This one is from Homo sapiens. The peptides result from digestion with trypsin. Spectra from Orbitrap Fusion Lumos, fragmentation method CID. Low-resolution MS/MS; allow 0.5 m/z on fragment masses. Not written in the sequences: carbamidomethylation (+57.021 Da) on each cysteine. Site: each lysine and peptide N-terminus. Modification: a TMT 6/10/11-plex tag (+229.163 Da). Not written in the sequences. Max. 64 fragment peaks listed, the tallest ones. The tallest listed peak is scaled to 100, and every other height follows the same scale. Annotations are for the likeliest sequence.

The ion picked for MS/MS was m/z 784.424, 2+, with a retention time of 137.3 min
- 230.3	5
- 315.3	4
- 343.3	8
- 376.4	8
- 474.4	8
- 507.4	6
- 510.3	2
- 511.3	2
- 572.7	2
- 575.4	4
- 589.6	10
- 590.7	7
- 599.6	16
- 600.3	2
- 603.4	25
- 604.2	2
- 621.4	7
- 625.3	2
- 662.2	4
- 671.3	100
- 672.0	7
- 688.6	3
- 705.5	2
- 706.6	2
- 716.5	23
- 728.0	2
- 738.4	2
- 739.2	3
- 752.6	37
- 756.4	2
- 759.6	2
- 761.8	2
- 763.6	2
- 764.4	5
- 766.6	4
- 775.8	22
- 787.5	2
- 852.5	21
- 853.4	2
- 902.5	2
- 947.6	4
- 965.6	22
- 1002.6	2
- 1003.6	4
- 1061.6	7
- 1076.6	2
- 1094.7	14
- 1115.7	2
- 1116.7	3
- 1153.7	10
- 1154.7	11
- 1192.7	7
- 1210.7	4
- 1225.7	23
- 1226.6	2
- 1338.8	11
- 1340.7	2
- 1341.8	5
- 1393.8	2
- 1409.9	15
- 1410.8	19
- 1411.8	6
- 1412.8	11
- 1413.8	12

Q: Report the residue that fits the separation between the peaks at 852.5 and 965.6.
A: The spacing of 113.1 matches leucine or isoleucine (L/I), whose residue mass is 113.1.

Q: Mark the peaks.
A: 315.3 (a1) | 343.3 (b1) | 376.4 (y1) | 474.4 (b2) | 507.4 (y2) | 575.4 (a3) | 603.4 (b3) | 604.2 (b3 13C) | 621.4 (y3) | 688.6 (a4) | 716.5 (b4) | 764.4 (y4-17) | 775.8 (precursor-18^2+) | 787.5 (b5) | 852.5 (y5) | 853.4 (y5 13C) | 947.6 (b6) | 965.6 (y6) | 1061.6 (b7) | 1076.6 (y7-18) | 1094.7 (y7) | 1192.7 (b8) | 1225.7 (y8) | 1226.6 (y8 13C)

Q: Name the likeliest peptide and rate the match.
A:
1. LMELACNMK: near certain, 99%

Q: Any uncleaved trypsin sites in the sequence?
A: Missed sites: 0.